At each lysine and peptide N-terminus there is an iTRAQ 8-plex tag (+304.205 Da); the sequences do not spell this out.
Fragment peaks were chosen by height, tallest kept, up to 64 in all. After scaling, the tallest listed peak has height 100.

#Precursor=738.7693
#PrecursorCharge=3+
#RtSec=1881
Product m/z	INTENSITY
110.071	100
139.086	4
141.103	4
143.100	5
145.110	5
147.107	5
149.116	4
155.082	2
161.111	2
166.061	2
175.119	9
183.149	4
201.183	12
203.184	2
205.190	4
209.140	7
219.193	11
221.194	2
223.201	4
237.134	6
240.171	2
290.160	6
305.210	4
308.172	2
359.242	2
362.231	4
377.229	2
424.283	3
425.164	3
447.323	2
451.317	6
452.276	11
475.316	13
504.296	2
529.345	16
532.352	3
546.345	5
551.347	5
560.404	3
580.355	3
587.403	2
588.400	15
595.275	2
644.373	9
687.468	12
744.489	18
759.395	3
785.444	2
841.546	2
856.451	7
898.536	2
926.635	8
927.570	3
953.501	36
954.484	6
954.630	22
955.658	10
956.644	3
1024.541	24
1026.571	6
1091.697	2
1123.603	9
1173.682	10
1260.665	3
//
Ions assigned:
- y1+, 175.119
- y3+, 359.242
- y5+, 529.345
- y6+, 644.373
- y7+, 759.395
- y8+, 856.451
- y9+, 953.501
- y10+, 1024.541
- y11+, 1123.603
- y12+, 1260.665
- b1+, 362.231
- b2+, 475.316
- b3+, 588.400
- b4+, 687.468
- b5+, 744.489
- b6+, 841.546
- b7+, 954.630
- b8+, 1091.697
- b8++, 546.345
- a2+, 447.323
- a3+, 560.404
- a7+, 926.635
- GP internal, 155.082
- HV-CO internal, 209.140
- HV internal, 237.134
- HVA internal, 308.172
- PPDD internal, 425.164
- immonium H, 110.071
- intact tag, 305.210
Interpretation: GLIVGPIHVAPPDDAVALR - firm
Molecular formula: C94[13C]7H168N27[15N]O27
Calculated monoisotopic mass: 2213.2839 Da
Mass error: +1.0 ppm
Explained intensity: 69%
Bond coverage: 16 of 18
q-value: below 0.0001
Protein match: Solute carrier family 3 member 2b (A0A3Q1HU89)
Taxon: Acanthochromis polyacanthus

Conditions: Species of origin: Acanthochromis polyacanthus. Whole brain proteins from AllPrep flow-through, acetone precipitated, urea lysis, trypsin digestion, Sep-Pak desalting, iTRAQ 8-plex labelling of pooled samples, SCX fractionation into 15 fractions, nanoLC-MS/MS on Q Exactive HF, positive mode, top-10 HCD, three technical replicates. Sample details: material: whole brain; time: juvenile, 5 weeks old; extract: protein, tryptic peptides, SCX fractionated; mixed channels: control and elevated CO2 (short-term, long-term, inter-generational) for sensitive and tolerant parental phenotypes. The peptides result from digestion with trypsin. Instrument: Q Exactive HF.